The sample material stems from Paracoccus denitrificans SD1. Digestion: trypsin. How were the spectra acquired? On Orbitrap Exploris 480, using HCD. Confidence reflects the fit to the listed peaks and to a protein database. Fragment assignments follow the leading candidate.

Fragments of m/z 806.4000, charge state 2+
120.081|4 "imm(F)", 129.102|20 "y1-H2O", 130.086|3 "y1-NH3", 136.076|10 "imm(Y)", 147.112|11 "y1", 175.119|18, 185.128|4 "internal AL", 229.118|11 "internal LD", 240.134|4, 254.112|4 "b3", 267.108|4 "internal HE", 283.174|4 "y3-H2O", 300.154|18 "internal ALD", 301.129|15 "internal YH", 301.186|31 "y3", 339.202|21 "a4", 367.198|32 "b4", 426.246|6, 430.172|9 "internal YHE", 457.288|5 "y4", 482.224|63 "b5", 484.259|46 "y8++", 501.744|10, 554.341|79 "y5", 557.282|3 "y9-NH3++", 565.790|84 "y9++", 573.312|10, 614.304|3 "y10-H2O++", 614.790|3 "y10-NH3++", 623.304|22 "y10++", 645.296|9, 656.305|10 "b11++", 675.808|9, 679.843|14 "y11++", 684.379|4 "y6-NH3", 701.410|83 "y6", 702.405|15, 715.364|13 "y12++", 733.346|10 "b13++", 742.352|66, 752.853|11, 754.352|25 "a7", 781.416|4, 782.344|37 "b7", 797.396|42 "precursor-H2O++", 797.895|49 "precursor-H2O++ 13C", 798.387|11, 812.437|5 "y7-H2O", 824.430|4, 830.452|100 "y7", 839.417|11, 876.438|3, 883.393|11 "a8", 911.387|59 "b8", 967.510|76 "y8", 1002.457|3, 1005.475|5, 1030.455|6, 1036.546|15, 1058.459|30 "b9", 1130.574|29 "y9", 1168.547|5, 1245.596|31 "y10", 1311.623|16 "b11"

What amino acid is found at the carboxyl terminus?
Residue: lysine (K).

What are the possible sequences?
(pyro)-QAALDYHEFPRPGK
Confidence in the match: 99%
Close rivals: none found